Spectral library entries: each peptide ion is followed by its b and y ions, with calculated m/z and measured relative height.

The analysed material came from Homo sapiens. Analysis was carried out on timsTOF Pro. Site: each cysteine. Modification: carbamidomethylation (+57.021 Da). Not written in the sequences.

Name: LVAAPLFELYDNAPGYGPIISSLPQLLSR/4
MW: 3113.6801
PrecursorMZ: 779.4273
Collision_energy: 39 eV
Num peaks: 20
213.160 31 b2
284.197 28 b3
488.319 38 y4
565.371 31 b6
616.378 25 y5
662.403 38 y12++
712.439 36 b7
713.430 100 y6
826.515 34 y7
841.482 17 b8
849.483 26 y16++
885.001 25 y17++
913.547 30 y8
954.566 17 b9
1000.579 31 y9
1113.663 12 y10
1232.656 24 b11
1323.799 25 y12
1380.821 20 y13
1417.736 26 b13

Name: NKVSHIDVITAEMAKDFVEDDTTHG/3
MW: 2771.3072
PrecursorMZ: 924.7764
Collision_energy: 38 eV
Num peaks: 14
157.577 8 y3++
554.311 100 b10++
819.438 59 b15++
873.358 82 y8
883.881 71 y16++
989.957 8 y18++
1006.568 49 b9
1020.427 43 y9
1104.012 66 y20++
1172.542 60 y21++
1230.092 8 b22++
1265.592 56 y23++
1509.773 8 b14
1637.868 8 b15

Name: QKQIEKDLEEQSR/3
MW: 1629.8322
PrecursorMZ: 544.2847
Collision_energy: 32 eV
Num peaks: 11
262.151 71 y2
502.754 60 y8++
519.252 89 y4
567.275 71 y9++
627.346 36 b5
648.295 100 y5
687.847 64 y11++
761.379 47 y6
876.406 72 y7
1004.501 47 y8
1133.543 30 y9

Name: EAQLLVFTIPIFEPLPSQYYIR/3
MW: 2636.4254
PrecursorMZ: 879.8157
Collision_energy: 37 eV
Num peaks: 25
329.146 38 b3
442.230 54 b4
463.740 86 y7++
555.314 70 b5
568.809 66 y9++
614.330 42 y4
633.330 50 y10++
654.382 75 b6
706.864 30 y11++
742.388 21 y5
801.451 27 b7
811.932 84 y13++
829.420 30 y6
868.475 62 y14++
902.498 58 b8
926.473 100 y7
992.533 49 y16++
1015.582 42 b9
1042.067 54 y17++
1098.609 72 y18++
1136.610 55 y9
1265.652 25 y10
1412.721 44 y11
1525.805 35 y12
1622.858 36 y13

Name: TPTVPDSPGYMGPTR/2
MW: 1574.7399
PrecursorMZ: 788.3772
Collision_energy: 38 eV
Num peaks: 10
300.155 79 b3
399.224 44 b4
496.277 43 b5
561.281 41 y5
611.304 42 b6
781.366 100 y7
878.419 45 y8
965.451 34 y9
1080.478 66 y10
1177.531 70 y11

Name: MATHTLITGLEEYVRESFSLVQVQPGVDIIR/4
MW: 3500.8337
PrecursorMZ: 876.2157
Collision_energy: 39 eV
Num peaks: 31
385.232 34 y7++
401.287 23 y3
441.191 23 b4
449.261 22 y8++
516.314 13 y4
520.284 23 b10++
542.239 16 b5
562.825 23 y10++
612.359 16 y11++
649.326 28 b12++
655.323 16 b6
672.404 28 y6
712.417 17 y13++
730.858 24 b13++
768.407 15 b7
769.457 100 y7
780.392 25 b14++
869.455 31 b8
897.515 42 y8
922.964 22 b16++
926.476 16 b9
966.480 8 b17++
996.584 15 y9
1039.560 23 b10
1040.014 18 b18++
1083.530 28 b19++
1124.642 17 y10
1140.073 39 b20++
1189.607 15 b21++
1253.636 38 b22++
1303.170 14 b23++

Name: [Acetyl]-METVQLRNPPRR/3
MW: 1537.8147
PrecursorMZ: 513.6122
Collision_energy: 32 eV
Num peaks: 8
398.238 84 y6++
404.149 60 b3
518.810 52 y8++
525.326 44 y4
556.282 56 b9++
568.344 52 y9++
618.868 100 y10++
683.389 89 y11++

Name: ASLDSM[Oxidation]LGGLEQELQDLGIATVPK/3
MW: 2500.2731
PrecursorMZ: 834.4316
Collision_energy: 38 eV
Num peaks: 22
244.166 60 y2
272.160 68 b3
343.234 54 y3
387.187 100 b4
515.319 70 y5
521.301 55 y10++
621.255 36 b6
628.403 66 y6
685.424 100 y7
706.393 55 y13++
734.339 80 b7
791.360 24 b8
798.508 34 y8
827.457 18 y15++
848.382 24 b9
913.535 75 y9
961.466 9 b10
1041.594 29 y10
1090.509 54 b11
1154.678 58 y11
1218.567 33 b12
1347.610 45 b13

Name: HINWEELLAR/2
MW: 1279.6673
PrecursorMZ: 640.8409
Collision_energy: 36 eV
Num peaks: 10
251.150 32 b2
472.324 38 y4
551.273 20 b4
601.367 11 y5
730.409 56 y6
809.358 14 b6
916.489 31 y7
922.442 40 b7
1030.532 100 y8
1143.616 51 y9

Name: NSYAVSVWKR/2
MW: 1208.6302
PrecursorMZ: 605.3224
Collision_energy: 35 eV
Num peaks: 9
365.146 48 b3
436.183 36 b4
489.293 33 y3
588.362 13 y4
675.394 100 y5
774.462 51 y6
845.499 79 y7
1008.562 31 y8
1095.595 40 y9

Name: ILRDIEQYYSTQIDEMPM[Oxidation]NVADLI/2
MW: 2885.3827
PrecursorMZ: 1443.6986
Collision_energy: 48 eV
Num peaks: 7
498.303 100 b4
888.450 8 y8
1019.490 74 y9
1148.533 28 y10
1194.615 45 b9
1382.695 43 b11
1510.754 63 b12

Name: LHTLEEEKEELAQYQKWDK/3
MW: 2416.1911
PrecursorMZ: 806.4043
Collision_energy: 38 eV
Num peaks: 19
251.150 42 b2
352.198 45 b3
590.311 45 y9++
594.325 29 b5
654.833 30 y10++
676.341 58 b11++
704.373 20 y5
723.367 17 b6
852.410 15 b7
867.436 25 y6
912.444 55 y14++
976.965 57 y15++
980.505 27 b8
995.495 47 y7
1033.507 41 y16++
1066.532 13 y8
1078.537 62 b17++
1084.031 100 y17++
1136.050 44 b18++

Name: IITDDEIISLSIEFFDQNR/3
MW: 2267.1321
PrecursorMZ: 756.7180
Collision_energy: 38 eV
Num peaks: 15
289.162 15 y2
417.220 37 y3
532.247 98 y4
558.277 58 b5
679.316 100 y5
687.320 57 b6
800.404 70 b7
826.384 47 y6
913.488 41 b8
955.427 46 y7
1000.520 26 b9
1068.511 29 y8
1155.543 28 y9
1200.636 30 b11
1355.659 34 y11